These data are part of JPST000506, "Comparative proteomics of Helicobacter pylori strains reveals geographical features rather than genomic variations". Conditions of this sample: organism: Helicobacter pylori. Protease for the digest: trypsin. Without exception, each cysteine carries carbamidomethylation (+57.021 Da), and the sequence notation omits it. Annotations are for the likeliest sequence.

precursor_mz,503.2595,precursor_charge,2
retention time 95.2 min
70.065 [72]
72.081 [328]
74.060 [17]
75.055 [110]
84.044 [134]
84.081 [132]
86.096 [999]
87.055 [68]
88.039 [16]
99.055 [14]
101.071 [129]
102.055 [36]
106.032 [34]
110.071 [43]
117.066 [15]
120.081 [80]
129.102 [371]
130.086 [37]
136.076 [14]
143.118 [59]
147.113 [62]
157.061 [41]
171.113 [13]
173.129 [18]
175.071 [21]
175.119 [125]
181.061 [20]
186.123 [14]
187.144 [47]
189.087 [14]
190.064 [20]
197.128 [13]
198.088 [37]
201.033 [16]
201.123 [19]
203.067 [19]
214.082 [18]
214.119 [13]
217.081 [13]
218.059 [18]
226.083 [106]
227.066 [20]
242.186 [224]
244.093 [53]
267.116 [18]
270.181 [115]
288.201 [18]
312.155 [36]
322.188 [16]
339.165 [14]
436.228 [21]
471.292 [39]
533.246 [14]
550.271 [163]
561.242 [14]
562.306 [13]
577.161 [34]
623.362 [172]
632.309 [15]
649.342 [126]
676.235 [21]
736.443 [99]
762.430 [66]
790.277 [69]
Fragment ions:
| m/z | ion |
|---|---|
| 175.119 | y1 +R |
| 322.188 | y2 +F |
| 436.228 | y3 +N |
| 550.271 | y4 +N |
| 649.342 | y5 +V |
| 762.430 | y6 +I |
| 244.093 | b2 +QD |
| 533.246 | y4-NH3 |
| 632.309 | y5-NH3 |
| 226.083 | b2-H2O |
| 227.066 | b2-NH3 |
| 339.165 | b3-H2O |
| 101.071 | a1 |
| 186.123 | int(VN-CO) |
| 214.119 | int(VN) |
| 72.081 | immonium V |
| 84.044 | immonium Q-NH3 |
| 86.096 | immonium L/I |
| 87.055 | immonium N |
| 88.039 | immonium D |
| 120.081 | immonium F |
Likeliest peptide: QDIVNNFR
Estimated confidence: high
Share of listed intensity explained: 53%; Bond coverage: 6 of 7; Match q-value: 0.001; Observed mass: 1004.504 Da